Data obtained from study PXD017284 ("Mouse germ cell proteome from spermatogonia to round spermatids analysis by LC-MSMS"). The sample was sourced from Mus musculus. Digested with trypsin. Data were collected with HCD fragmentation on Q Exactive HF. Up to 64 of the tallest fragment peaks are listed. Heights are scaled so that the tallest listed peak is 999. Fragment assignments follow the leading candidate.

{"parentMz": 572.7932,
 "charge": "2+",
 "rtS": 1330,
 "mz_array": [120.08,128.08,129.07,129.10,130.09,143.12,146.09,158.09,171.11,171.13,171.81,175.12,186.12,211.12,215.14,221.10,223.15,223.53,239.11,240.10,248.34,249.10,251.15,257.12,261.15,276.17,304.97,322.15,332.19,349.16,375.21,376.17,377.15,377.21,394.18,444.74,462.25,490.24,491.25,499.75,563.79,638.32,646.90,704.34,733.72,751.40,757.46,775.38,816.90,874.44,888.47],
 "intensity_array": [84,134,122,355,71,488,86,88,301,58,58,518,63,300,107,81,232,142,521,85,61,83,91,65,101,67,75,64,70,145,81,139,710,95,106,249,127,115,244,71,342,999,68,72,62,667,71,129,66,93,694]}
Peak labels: y1 = 175.12, y2 = 276.17, y4 = 491.25, y5 = 638.32, y6 = 751.40, y7 = 888.47, y7 2+ = 444.74, b2 = 257.12, b3 = 394.18, y1-NH3 = 158.09, y8-H2O 2+ = 499.75, b2-H2O = 239.11, b2-NH3 = 240.10, b3-H2O = 376.17, b3-NH3 = 377.15, b4-NH3 = 490.24, prec-H2O 2+ = 563.79, internal HI-CO = 223.15, internal HI = 251.15, imm(F) = 120.08
ID: QQHIFNTTR (0.99)
Modifications: none
Molecular formula: C49H77N17O15
Monoisotopic mass: 1143.5785 Da
Precursor mass error: -5.8 ppm
Intensity explained: 61%
Bonds covered: 6 of 8
Source protein: WD repeat-containing protein 62 (Wdr62, Q3U3T8)
Measured neutral mass: 1143.572 Da
Order taken from the database: N6-T7